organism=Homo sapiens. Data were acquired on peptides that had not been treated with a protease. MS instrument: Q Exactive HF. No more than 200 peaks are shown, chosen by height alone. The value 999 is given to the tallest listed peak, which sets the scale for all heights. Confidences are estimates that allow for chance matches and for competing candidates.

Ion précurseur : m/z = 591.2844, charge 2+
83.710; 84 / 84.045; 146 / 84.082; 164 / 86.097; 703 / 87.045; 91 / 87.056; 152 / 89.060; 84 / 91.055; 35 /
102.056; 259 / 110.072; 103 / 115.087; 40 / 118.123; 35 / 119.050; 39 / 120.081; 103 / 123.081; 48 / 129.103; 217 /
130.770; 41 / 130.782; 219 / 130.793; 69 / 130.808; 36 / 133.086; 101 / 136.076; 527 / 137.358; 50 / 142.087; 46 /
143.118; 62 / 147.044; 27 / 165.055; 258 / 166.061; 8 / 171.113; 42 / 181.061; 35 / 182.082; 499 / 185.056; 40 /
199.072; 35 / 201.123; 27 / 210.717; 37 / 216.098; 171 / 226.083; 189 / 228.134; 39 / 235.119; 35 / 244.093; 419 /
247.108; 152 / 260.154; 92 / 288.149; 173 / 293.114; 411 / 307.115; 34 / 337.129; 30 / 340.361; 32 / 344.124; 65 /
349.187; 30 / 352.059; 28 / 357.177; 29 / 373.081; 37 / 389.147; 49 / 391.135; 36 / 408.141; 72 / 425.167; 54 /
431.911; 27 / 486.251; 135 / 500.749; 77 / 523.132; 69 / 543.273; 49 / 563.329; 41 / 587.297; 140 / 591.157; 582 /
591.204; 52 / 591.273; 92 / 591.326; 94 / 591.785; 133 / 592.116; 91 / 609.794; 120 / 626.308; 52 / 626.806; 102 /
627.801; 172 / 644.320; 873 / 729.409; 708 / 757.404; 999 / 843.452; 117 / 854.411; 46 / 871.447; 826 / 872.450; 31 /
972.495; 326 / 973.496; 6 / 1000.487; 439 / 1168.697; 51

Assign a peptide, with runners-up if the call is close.
RMPTTGINEY, 99%

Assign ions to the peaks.
b7 (757.404), b6 (644.320), b8 (871.447), a7 (729.409), immonium L/I (86.097), immonium Y (136.076), y1 (182.082), b9 (1000.487), int. NE (244.093), y2-H2O (293.114), a9 (972.495), immonium E (102.056), int. NE-H2O (226.083), b2 (288.149), int. NE-CO (216.098), immonium N (87.056), immonium E-H2O (84.045), b5 (587.297), b4 (486.251), a8 (843.452), a2 (260.154), b9^2+ (500.749), y3-NH3 (408.141), int. GI-CO (143.118), y3 (425.167), b6-H2O (626.308), int. GI (171.113), int. IN (228.134), b8 isotope (872.450), int. INE (357.177), a9 isotope (973.496)

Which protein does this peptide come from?
Guanine nucleotide-binding protein subunit alpha-15 (GNA15, P30679), residues 186 to 195.